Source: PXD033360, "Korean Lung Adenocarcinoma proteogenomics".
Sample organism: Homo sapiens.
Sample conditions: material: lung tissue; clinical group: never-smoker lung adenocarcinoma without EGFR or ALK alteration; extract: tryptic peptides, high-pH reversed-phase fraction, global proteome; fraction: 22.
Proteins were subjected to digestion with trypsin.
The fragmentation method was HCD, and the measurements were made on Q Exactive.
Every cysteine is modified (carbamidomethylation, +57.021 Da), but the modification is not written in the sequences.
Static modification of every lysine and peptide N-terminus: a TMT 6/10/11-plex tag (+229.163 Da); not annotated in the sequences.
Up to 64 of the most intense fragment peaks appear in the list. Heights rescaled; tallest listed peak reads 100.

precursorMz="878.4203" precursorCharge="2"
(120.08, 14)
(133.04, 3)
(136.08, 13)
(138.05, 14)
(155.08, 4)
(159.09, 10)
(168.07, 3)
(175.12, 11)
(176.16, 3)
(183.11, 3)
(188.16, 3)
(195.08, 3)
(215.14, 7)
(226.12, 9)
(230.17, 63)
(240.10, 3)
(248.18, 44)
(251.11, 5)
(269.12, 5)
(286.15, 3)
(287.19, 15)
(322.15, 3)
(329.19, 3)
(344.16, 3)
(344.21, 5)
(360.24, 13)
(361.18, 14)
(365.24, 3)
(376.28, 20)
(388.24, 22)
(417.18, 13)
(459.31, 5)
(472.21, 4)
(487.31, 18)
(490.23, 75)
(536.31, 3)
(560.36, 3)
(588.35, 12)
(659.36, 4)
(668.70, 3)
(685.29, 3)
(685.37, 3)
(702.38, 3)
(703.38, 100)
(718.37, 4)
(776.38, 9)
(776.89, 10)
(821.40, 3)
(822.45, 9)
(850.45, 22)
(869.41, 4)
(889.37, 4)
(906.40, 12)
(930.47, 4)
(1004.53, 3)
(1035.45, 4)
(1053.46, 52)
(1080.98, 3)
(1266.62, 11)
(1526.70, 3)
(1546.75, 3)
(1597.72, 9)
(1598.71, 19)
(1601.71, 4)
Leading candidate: GTVTDFPGFDERAD
Confidence: secure, 99%
Calculated mass: 1754.8314 Da
Error: -3.1 ppm
Matched intensity: 68%
Bond coverage: 10 of 13
Specificity: one end was not made by the enzyme
Order not fixed by the main ion series: P7-G8, F9-D10, A13-D14
Fragment assignments: 361.18 [y3], 490.23 [y4], 906.40 [y8], 1053.46 [y9], 287.19 [b1], 388.24 [b2], 487.31 [b3], 588.35 [b4], 703.38 [b5], 850.45 [b6], 1004.53 [b8], 1266.62 [b10], 776.38 [b12(2+)], 344.16 [y3-17], 472.21 [y4-18], 889.37 [y8-17], 1035.45 [y9-18], 685.37 [b5-18], 360.24 [a2], 459.31 [a3], 560.36 [a4], 822.45 [a6], 869.41 [precursor-18(2+)], 155.08 [int. PG], 286.15 [int. ER], 417.18 [int. DFPG], 120.08 [imm(F)], 230.17 [tag ion], 776.89 [b12(2+) iso1]